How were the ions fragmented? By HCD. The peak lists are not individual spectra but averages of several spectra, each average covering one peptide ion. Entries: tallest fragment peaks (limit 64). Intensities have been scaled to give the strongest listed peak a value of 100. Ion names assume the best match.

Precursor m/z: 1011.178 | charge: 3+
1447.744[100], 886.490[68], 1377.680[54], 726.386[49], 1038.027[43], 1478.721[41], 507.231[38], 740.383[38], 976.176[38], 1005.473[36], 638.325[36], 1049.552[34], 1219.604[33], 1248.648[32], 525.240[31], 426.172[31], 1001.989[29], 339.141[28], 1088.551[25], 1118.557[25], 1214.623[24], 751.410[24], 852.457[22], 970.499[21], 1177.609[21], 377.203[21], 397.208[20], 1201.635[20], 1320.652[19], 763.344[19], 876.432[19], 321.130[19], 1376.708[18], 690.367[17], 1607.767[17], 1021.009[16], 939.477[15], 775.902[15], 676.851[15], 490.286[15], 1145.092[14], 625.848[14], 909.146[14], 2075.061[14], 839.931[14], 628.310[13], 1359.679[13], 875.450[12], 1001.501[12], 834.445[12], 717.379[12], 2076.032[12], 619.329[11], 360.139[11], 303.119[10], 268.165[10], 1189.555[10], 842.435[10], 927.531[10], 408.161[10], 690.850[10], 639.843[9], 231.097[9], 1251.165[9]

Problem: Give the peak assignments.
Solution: 377.20 is y3, 490.29 is y4, 619.33 is y5, 690.37 is y6, 886.49 is y8, 1049.55 is y9, 1177.61 is y10, 1248.65 is y11, 1376.71 is y12, 1447.74 is y13, 339.14 is b3, 426.17 is b4, 525.24 is b5, 638.33 is b6, 751.41 is b7, 852.46 is b8, 1359.68 is y12-NH3, 321.13 is b3-H2O, 408.16 is b4-H2O, 507.23 is b5-H2O, 834.45 is b8-H2O, 231.10 is internal TE, 268.17 is internal PVA, 397.21 is internal PVAE

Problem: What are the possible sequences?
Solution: NSHSVIITPGYGM(+57.02)AVAQAQYPVAEITEK
Assignment confidence: confident

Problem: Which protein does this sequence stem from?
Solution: NAD(P) transhydrogenase subunit beta (pntB, P0AB67), residues 305 to 332.

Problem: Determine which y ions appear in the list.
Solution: y3, y4, y5, y6, y8, y9, y10, y11, y12 and y13.

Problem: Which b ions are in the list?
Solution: b3, b4, b5, b6, b7 and b8.

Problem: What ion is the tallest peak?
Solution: The peak at m/z 1447.744 is the ion y13, which here means the last 13 residues (AQAQYPVAEITEK), charge 1+.